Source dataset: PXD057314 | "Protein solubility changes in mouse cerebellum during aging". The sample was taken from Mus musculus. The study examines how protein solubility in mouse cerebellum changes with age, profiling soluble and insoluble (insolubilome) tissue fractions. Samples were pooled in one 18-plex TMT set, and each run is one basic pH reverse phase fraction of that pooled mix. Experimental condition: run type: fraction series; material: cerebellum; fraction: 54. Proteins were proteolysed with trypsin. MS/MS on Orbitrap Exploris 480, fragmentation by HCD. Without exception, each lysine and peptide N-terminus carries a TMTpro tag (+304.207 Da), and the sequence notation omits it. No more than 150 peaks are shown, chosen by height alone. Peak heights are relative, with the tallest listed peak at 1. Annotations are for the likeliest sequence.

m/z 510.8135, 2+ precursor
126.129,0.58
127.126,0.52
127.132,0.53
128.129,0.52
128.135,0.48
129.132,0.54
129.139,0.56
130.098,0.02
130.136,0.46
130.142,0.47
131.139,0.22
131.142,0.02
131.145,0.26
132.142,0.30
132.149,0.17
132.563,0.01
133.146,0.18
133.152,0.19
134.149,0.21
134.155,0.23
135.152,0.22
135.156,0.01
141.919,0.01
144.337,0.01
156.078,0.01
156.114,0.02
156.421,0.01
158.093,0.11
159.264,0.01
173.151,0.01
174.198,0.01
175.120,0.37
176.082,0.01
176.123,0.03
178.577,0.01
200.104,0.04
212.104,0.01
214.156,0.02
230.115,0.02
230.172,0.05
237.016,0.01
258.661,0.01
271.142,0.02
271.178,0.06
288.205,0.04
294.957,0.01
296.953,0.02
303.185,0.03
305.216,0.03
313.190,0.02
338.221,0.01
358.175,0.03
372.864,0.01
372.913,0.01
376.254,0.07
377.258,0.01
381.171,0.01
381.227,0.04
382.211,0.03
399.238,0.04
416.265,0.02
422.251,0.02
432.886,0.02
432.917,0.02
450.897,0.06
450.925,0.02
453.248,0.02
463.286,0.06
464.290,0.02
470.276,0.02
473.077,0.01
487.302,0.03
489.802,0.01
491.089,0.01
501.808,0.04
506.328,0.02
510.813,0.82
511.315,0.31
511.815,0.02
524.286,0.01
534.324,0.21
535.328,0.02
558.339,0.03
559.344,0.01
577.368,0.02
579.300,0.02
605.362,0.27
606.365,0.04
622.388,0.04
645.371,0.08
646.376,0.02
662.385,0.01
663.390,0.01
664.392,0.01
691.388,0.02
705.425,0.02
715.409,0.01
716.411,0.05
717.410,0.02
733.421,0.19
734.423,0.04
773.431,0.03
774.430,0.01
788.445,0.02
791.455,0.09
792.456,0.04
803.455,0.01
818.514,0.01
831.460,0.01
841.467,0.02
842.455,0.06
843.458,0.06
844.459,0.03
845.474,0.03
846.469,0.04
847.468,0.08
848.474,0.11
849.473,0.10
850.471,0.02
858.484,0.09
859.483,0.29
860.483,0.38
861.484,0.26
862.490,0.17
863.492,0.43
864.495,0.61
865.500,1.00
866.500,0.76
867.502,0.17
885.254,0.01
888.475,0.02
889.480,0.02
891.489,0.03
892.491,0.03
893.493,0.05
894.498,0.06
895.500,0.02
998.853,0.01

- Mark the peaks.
  * 175.12 = y1 +R
* 288.21 = y2 +L
* 416.27 = y3 +Q
* 487.30 = y4 +A
* 558.34 = y5 +A
* 645.37 = y6 +S
* 376.25 = b1 +A
* 463.29 = b2 +S
* 534.32 = b3 +A
* 605.36 = b4 +A
* 733.42 = b5 +Q
* 158.09 = y1-NH3
* 271.18 = y2-NH3
* 399.24 = y3-NH3
* 470.28 = y4-NH3
* 715.41 = b5-H2O
* 506.33 = a3
* 577.37 = a4
* 705.43 = a5
* 501.81 = p-H2O^2
* 510.81 = p^2
* 212.10 = int(SAA-H2O)
* 230.12 = int(SAA)
* 271.14 = int(AAQ)
* 313.19 = int(AQL)
* 358.18 = int(SAAQ)
* 305.22 = intact tag
* 126.13 = reporter
* 127.13 = reporter
* 127.13 = reporter
* 128.13 = reporter
* 128.14 = reporter
* 129.13 = reporter
* 129.14 = reporter
* 130.14 = reporter
* 130.14 = reporter
* 131.14 = reporter
* 131.14 = reporter
* 131.15 = reporter
* 132.14 = reporter
* 132.15 = reporter
* 133.15 = reporter
* 133.15 = reporter
* 134.15 = reporter
* 134.16 = reporter
* 135.15 = reporter
* 135.16 = reporter
* 176.12 = y1 13C
* 377.26 = b1 13C
* 464.29 = b2 13C
* 511.32 = p^2 13C
* 511.82 = p^2 13C2
* 535.33 = b3 13C
* 559.34 = y5 13C
* 606.37 = b4 13C
* 646.38 = y6 13C
* 734.42 = b5 13C

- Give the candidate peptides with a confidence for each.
  ASAAQLR (very strong)

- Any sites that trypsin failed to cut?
  No site was missed.

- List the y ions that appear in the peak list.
  y1, y2, y3, y4, y5 and y6.